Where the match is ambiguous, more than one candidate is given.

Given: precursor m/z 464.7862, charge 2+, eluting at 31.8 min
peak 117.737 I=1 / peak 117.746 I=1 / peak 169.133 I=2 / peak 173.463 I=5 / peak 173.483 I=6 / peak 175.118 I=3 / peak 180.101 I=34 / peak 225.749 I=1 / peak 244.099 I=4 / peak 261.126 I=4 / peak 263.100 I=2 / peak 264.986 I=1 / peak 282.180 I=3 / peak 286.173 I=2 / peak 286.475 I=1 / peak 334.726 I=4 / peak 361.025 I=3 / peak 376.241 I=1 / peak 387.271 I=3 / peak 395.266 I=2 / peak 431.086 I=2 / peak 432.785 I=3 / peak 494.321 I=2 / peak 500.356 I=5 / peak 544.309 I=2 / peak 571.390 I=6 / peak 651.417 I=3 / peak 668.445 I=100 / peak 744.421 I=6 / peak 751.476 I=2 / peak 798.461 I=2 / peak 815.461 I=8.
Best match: IM[Oxidation]PAIIVR (very high)
Chemical formula: C42H77N11O10S; Mass error: +0.3 ppm; Intensity explained: 62%; Bond coverage: 5 of 7; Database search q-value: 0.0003
Assignments:
y6 668.445
y5 571.390
y4 500.356
y6(2+) 334.726
b2 261.126
y6-NH3 651.417
y3 387.271
internal PAI 282.180
p-CH4SO(2+) 432.785
y1 175.118
y7-NH3 798.461
y7-CH4SO 751.476
internal PAII 395.266

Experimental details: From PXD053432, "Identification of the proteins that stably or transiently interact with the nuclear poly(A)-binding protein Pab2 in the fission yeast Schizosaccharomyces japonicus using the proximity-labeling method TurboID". Sample origin: Schizosaccharomyces japonicus. The study asks which proteins stably or transiently associate with the nuclear poly(A)-binding protein Pab2 in fission yeast Schizosaccharomyces japonicus, as part of work on Pab2's role in centromeric heterochromatin. Biotinylated proteins from a strain expressing Pab2-TurboID were compared with those from the untagged parental strain. The sample: material: vegetative cells; genotype: Pab2-TurboID fusion; treatment: bait: Pab2-TurboID proximity labeling; extract: streptavidin enrichment of biotinylated proteins. The proteins underwent trypsin digestion. The instrument in this experiment was Orbitrap Fusion; ions were fragmented by HCD.